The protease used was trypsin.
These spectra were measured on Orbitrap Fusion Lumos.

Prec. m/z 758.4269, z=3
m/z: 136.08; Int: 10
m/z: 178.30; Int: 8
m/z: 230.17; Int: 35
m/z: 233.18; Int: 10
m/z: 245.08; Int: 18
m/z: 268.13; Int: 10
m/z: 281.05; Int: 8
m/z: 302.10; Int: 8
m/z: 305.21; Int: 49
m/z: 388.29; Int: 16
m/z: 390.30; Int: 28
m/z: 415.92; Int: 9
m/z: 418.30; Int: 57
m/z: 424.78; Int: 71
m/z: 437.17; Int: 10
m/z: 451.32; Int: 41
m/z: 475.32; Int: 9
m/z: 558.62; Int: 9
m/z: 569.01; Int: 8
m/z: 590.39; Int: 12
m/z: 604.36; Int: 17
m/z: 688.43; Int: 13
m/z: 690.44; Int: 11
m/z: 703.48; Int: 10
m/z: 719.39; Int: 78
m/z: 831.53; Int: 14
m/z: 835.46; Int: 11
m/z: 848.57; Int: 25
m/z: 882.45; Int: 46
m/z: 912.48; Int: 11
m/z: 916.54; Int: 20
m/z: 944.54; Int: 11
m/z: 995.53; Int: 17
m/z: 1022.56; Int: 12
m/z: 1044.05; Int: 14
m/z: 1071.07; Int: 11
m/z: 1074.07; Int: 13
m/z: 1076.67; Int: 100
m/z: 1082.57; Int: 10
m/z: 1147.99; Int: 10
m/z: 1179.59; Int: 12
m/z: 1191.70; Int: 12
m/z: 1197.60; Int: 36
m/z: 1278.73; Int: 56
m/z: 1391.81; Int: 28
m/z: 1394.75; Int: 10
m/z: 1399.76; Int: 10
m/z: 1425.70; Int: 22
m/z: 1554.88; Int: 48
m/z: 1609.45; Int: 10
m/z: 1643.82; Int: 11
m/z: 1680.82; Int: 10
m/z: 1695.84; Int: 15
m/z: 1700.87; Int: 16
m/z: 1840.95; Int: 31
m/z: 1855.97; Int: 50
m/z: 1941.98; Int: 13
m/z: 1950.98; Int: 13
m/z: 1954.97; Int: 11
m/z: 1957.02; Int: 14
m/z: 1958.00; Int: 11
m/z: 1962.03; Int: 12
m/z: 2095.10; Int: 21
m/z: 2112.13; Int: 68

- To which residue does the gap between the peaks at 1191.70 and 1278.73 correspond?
  The two peaks differ by 87.03; this matches serine (S), residue mass 87.03.

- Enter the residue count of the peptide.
  Peptide length = 14 residues.

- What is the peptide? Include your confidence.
  1. (+304.21)-IGEDYISDLDQLRK(+304.21) [99%]

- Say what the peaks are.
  {"y1": 451.32, "y4": 848.57, "y4++": 424.78, "y6": 1076.67, "y7": 1191.70, "y8": 1278.73, "y9": 1391.81, "y10": 1554.88, "y11++": 835.46, "y13": 1855.97, "b1": 418.30, "b2": 475.32, "b3": 604.36, "b4": 719.39, "b5": 882.45, "b6": 995.53, "b7": 1082.57, "b8": 1197.60, "b10": 1425.70, "y2-NH3": 590.39, "y3-NH3": 703.48, "y4-NH3": 831.53, "b8-H2O": 1179.59, "a1": 390.30, "internal-ED": 245.08, "internal-GED": 302.10, "imm(Y)": 136.08, "tag ion": 305.21}

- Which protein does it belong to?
  Glycogen phosphorylase, muscle form (Pygm, Q9WUB3), residues 508 to 521.

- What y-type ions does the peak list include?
  y1, y4, y6, y7, y8, y9, y10, y11 and y13.